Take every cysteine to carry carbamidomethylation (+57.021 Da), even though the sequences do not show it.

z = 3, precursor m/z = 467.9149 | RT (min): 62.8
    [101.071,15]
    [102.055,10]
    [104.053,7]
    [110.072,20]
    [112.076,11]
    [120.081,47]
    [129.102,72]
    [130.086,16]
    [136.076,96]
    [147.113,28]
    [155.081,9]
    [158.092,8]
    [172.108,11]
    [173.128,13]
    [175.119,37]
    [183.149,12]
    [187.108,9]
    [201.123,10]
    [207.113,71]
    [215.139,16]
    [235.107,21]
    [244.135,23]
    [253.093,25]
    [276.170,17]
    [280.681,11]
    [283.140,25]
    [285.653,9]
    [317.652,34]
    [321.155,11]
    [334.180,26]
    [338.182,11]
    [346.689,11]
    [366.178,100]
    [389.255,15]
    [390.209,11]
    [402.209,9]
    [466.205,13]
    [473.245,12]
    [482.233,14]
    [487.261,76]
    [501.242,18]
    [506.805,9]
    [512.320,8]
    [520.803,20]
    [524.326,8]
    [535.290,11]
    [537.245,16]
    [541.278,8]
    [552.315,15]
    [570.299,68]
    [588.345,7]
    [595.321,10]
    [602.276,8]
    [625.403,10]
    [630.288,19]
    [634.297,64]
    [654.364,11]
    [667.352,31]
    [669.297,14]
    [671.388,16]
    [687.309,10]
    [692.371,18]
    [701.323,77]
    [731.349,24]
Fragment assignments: 101.07 imm Q, 104.05 imm M, 120.08 imm F, 158.09 y1-NH3, 175.12 y1, 276.17 b2, 283.14 int PGQ, 285.65 y6-CH4SO++, 317.65 y6++, 334.18 y7-CH4SO++, 366.18 y7++, 389.26 b3, 402.21 y4-CH4SO, 466.21 y4, 473.25 y5-CH4SO, 537.25 y5, 570.30 y6-CH4SO, 634.30 y6, 654.36 b6-NH3, 667.35 y7-CH4SO, 671.39 b6, 731.35 y7
ID: FKLPGQPPASM(ox)GR (very strong)
PTMs: oxidation on M11
Formula: C62H100N18O17S
Calculated mass: 1400.7235 Da
Precursor error: -0.4 ppm
Matched intensity: 40%
Cleavages seen: 7 of 12
Taxon: Mus musculus
Precursor neutral mass: 1400.723 Da

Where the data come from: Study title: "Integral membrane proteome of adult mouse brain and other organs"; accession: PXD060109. The sample was prepared from Mus musculus. Sample details: genotype: wild type; material: forebrain; extract: integral membrane fraction (carbonate-extracted); time: adult. Enzyme: trypsin.